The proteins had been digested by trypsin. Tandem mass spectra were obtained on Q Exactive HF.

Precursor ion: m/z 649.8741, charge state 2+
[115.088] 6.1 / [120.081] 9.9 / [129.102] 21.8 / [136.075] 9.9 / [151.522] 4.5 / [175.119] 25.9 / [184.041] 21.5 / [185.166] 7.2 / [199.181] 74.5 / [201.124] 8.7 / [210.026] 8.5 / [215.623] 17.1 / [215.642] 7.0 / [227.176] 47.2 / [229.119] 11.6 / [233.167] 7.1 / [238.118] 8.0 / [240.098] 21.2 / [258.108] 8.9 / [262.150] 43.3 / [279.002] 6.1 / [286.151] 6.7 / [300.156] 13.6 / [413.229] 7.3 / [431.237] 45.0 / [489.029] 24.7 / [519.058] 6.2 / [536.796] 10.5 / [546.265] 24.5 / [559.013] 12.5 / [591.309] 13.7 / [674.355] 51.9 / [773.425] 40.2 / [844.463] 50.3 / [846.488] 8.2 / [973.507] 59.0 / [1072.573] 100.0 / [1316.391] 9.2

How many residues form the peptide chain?
Its length is 11 residues.

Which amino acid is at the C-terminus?
Arginine, R.

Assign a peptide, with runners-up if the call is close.
IIVEAVKDQQR, probability 99%

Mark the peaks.
175.119,y1
431.237,y3
546.265,y4
674.355,y5
773.425,y6
844.463,y7
973.507,y8
1072.573,y9
536.796,y9^2+
227.176,b2
286.151,y2-NH3
413.229,y3-H2O
199.181,a2
201.124,int. VE-CO
229.119,int. VE
300.156,int. VEA

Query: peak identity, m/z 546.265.
The signal at m/z 546.265 is annotated y4: the last 4 residues (DQQR), charge 1+.